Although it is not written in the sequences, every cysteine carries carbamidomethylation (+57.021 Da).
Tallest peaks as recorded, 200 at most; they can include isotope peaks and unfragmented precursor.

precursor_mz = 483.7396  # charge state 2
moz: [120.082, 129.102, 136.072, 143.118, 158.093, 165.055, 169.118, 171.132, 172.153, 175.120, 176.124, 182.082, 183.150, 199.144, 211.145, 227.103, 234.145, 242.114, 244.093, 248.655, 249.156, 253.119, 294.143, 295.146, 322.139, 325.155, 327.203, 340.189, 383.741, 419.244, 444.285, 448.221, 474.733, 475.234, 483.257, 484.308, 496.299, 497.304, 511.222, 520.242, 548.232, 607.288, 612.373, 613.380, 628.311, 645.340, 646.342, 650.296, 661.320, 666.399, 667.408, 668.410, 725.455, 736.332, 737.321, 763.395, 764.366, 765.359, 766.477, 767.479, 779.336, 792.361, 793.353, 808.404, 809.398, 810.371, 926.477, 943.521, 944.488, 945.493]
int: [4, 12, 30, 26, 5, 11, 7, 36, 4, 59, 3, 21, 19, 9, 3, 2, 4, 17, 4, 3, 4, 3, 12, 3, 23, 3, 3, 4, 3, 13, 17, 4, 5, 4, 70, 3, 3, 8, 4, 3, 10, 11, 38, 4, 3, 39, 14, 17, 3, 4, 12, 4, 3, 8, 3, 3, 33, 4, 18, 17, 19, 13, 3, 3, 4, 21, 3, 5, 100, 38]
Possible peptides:
1. AVEPELMR, carrying a sodium ion in place of a proton (+21.982 Da) at an undetermined site (possible, 60%)
2. MREMLMR (unlikely, 30%)
The evidence is split between these peptides.
Fragment assignments for the first candidate:
| m/z | ion |
|---|---|
| 175.120 | y1+ +R |
| 419.244 | y3+ +LM |
| 645.340 | y5+ +PE |
| 448.221 | y7++ +VE(+21.98) |
| 322.139 | b3+ +AVE(+21.98) |
| 548.232 | b5+ +PE |
| 661.320 | b6+ +L |
| 792.361 | b7+ +M |
| 158.093 | y1-NH3+ |
| 628.311 | y5-NH3+ |
| 779.336 | y6-NH3+ |
| 143.118 | a2+ |
| 294.143 | a3+ |
| 520.242 | a5+ |
| 764.366 | a7+ |
| 474.733 | precursor-H2O++ |
| 340.189 | PEL internal |
| 176.124 | y1+ isotope |
| 295.146 | a3+ isotope |
| 475.234 | precursor-H2O++ isotope |
| 646.342 | y5+ isotope |

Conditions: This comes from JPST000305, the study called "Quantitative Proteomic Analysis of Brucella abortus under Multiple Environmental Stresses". The sample derives from Brucella abortus. Cells were washed, sonicated in lysis buffer, then proteins were reduced, alkylated and trypsin-digested in solution. Nano-LC C18, 195 min gradient, Q Exactive HF, data-dependent top-15 HCD, label-free quantification with Proteome Discoverer/SEQUEST. The sample: strain: 104-M; material: cells. Proteolysis was carried out with trypsin.